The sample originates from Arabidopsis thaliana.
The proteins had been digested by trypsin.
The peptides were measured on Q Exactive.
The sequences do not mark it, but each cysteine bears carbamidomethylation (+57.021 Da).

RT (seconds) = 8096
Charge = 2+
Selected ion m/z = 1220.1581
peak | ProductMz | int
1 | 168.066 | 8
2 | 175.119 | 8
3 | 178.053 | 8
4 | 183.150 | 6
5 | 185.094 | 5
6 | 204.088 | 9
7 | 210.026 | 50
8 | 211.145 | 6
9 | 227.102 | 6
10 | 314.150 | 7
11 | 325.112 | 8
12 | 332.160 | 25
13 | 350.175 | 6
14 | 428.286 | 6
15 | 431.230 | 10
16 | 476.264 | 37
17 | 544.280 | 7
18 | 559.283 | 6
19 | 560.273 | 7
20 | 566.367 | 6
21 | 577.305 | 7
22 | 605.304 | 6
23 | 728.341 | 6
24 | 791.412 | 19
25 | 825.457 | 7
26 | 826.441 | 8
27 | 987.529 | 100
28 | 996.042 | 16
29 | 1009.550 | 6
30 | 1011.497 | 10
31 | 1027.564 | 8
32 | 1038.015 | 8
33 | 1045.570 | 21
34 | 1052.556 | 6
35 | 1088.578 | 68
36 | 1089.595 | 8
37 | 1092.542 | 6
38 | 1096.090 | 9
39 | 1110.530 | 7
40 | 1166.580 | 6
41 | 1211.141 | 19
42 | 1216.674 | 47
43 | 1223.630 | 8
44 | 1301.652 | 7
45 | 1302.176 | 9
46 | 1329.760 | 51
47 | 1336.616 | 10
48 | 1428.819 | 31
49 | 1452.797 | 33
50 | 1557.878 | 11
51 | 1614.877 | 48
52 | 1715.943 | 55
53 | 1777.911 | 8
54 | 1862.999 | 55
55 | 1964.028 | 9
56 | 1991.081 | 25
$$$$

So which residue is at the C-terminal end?
Arginine (R)

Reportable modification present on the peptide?
No, there is none to report.

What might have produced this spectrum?
#1 FTTVQFTGEVLKTPVSLDMLGR: 0.90

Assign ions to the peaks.
175.12 -> y_1, 332.16 -> b_3-H2O, 350.18 -> b_3, 431.23 -> b_4-H2O, 476.26 -> y_4, 559.28 -> b_5-H2O, 560.27 -> b_5-NH3, 577.31 -> b_5, 791.41 -> y_7, 987.53 -> y_9, 996.04 -> y_18²⁺, 1011.50 -> b_9, 1045.57 -> y_19²⁺, 1088.58 -> y_10, 1092.54 -> b_10-H2O, 1096.09 -> y_20²⁺, 1110.53 -> b_10, 1211.14 -> parent-H2O²⁺, 1216.67 -> y_11, 1223.63 -> b_11, 1329.76 -> y_12, 1428.82 -> y_13, 1452.80 -> b_13, 1557.88 -> y_14, 1614.88 -> y_15, 1715.94 -> y_16, 1863.00 -> y_17, 1964.03 -> b_18, 1991.08 -> y_18

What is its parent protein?
V-type proton ATPase subunit B3 (VHA-B3, Q8W4E2), residues 81 to 102 (other genes whose proteins hold it: 1).